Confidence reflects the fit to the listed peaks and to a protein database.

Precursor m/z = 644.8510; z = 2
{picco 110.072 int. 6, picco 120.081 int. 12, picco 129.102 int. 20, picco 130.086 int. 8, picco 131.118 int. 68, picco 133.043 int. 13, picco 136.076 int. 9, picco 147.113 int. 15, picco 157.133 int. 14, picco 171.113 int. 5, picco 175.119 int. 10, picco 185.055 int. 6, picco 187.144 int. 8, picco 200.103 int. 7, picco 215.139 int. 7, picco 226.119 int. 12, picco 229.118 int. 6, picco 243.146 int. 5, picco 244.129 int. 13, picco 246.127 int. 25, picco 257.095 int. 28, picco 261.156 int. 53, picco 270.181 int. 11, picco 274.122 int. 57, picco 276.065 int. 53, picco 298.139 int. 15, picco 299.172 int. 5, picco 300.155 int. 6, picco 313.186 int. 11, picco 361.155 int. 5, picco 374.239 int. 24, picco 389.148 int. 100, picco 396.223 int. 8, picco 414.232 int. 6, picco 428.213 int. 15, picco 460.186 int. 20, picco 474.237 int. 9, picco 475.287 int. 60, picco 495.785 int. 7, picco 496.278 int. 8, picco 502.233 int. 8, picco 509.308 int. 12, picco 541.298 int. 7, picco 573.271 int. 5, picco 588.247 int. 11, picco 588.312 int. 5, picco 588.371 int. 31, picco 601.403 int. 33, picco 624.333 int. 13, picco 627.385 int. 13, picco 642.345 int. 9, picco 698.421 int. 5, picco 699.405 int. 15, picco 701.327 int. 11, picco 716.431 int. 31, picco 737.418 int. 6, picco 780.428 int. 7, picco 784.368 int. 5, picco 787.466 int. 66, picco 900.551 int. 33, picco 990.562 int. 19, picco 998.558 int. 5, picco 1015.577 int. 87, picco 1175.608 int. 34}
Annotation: 129.102 -> y1-H2O, 130.086 -> y1-NH3, 133.043 -> imm. C(cam), 147.113 -> y1, 187.144 -> int IT-CO, 200.103 -> int AQ, 215.139 -> int IT, 229.118 -> int DL, 243.146 -> y2-H2O, 244.129 -> y2-NH3, 246.127 -> a2, 261.156 -> y2, 274.122 -> b2, 276.065 -> int C(cam)D, 300.155 -> int DLA, 313.186 -> int LAQ, 361.155 -> a3, 374.239 -> y3, 389.148 -> b3, 414.232 -> int AQIT, 428.213 -> int DLAQ, 460.186 -> int C(cam)DLA, 474.237 -> a4, 475.287 -> y4, 502.233 -> b4, 573.271 -> b5, 588.312 -> y10(2+), 588.371 -> y5, 698.421 -> y6-H2O, 699.405 -> y6-NH3, 701.327 -> b6, 716.431 -> y6, 787.466 -> y7, 900.551 -> y8, 998.558 -> y9-NH3, 1015.577 -> y9, 1175.608 -> y10
ID: IC(cam)DLAQITINK (confident)
Formula: C55H97N15O18S; Theoretical neutral mass: 1287.6857 Da; Mass error: +1.4 ppm; Cleavages seen: 10 of 10; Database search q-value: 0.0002; Source protein: Serine hydroxymethyltransferase (A0A0F7SJC7); Residues: 392-402; Species: Phaffia rhodozyma; Observed mass: 1287.687 Da; Order not fixed by the main ion series: none
Probably co-isolated: LGQPLASQSFIK (2+), giving 171.113 -> b2, 299.172 -> b3, 396.223 -> b4, 509.308 -> b5, 780.428 -> y7, 990.562 -> y9

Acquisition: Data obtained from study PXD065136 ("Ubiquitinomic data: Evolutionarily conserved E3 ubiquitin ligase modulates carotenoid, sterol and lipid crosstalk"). Sample source (organism): Phaffia rhodozyma. The enzyme used for digestion was trypsin. Acquisition: HCD on Q Exactive HF-X.